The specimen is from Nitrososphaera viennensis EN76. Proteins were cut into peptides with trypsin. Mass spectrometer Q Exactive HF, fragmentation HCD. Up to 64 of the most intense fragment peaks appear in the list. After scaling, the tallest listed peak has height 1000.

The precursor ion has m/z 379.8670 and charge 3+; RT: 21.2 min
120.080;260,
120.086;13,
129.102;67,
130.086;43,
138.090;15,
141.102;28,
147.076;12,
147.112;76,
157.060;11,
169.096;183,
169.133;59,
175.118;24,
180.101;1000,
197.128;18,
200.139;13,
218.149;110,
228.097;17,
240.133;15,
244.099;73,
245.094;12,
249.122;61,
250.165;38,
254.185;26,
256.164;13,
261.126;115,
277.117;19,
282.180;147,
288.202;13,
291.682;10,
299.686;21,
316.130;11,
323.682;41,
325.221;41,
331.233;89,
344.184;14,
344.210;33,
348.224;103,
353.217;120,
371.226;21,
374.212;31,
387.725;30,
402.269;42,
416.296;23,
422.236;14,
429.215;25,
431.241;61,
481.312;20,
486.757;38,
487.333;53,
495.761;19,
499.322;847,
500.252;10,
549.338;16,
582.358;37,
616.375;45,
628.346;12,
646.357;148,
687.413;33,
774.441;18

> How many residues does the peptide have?
10 residues long.

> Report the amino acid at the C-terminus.
K, lysine.

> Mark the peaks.
y1 at 147.112; y3 at 416.296; y4 at 487.333; y5 at 616.375; y6 at 687.413; y6++ at 344.210; y7 at 774.441; y7++ at 387.725; y8++ at 431.241; y9++ at 495.761; b2 at 277.117; y1-H2O at 129.102; y1-NH3 at 130.086; y3-NH3++ at 200.139; y5-H2O++ at 299.686; y8-H2O++ at 422.236; y9-H2O++ at 486.757; a2 at 249.122; immonium F at 120.080

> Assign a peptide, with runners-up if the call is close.
FESSAEAIRK (0.99)

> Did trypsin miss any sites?
1, on the C-terminal side of R9.

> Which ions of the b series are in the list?
b2.